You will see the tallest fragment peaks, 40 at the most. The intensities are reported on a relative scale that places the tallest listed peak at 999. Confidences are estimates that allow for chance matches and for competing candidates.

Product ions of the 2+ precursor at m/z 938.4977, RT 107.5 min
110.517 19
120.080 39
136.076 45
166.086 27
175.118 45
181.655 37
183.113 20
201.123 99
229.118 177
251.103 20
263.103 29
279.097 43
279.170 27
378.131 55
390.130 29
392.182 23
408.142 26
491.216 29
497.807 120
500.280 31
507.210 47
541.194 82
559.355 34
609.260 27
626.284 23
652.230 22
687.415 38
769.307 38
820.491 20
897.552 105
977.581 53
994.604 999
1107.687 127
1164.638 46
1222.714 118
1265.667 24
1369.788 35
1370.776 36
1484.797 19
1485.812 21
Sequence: VEYDFDLPPIQLTAVR [99%]
Calculated monoisotopic mass: 1874.9778 Da; Bond coverage: 10 of 15; From protein: Polyketide synthase Pks13 (pks13, I6X8D2); Protein positions: 1276-1291; Organism: Mycobacterium tuberculosis; Neutral mass: 1874.981 Da
Matched peaks: 120.08 (imm. F); 136.08 (imm. Y); 175.12 (y1); 201.12 (a2); 229.12 (b2); 251.10 (int YD-28); 263.10 (int DF); 279.10 (int YD); 378.13 (int DFD); 390.13 (int EYD-18); 392.18 (b3); 408.14 (int EYD); 491.22 (int DFDL); 497.81 (y9^2); 507.21 (b4); 541.19 (int YDFD); 559.36 (y5); 687.42 (y6); 769.31 (b6); 897.55 (y8); 977.58 (y9-17); 994.60 (y9); 1107.69 (y10); 1222.71 (y11); 1369.79 (y12); 1484.80 (y13); 1485.81 (y13 isotope)

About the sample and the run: Species: Mycobacterium tuberculosis H37Rv. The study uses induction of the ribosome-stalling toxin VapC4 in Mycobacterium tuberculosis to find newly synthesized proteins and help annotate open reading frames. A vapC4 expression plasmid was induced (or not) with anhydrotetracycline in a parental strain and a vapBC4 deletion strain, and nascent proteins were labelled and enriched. Proteins were cut into peptides with trypsin. The experiment used Orbitrap Eclipse as its mass spectrometer.